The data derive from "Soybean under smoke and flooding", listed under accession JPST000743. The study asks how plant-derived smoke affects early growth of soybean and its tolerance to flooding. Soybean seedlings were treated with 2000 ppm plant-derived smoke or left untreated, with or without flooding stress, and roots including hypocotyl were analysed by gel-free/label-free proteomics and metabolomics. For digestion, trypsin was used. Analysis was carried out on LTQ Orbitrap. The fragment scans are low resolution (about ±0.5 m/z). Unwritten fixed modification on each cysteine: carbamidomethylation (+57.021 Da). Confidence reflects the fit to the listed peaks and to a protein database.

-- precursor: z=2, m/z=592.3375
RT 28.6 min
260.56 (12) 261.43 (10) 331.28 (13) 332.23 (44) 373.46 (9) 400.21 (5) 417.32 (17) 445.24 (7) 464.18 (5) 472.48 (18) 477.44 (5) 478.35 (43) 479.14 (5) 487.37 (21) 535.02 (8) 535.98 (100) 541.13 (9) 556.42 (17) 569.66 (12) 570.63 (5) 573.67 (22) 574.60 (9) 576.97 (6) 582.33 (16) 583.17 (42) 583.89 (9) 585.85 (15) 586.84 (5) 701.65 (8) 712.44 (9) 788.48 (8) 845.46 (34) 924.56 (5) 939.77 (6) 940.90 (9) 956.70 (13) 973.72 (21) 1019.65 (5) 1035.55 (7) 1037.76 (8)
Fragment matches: 260.56 = y2; 373.46 = y3; 472.48 = y4; 478.35 = y9-H2O++; 487.37 = y9++; 535.98 = y10++; 583.17 = prec-H2O++; 701.65 = y6; 712.44 = b7; 788.48 = y7; 845.46 = y8; 924.56 = b9; 956.70 = y9-NH3; 973.72 = y9; 1019.65 = b10-H2O; 1037.76 = b10
What it could be:
1. LPQGSNDVLLK | 99%
Formula: C52H90N14O17
Precursor mass error: -0.3 ppm
Share of listed intensity explained: 57%
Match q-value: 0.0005
Precursor neutral mass: 1182.660 Da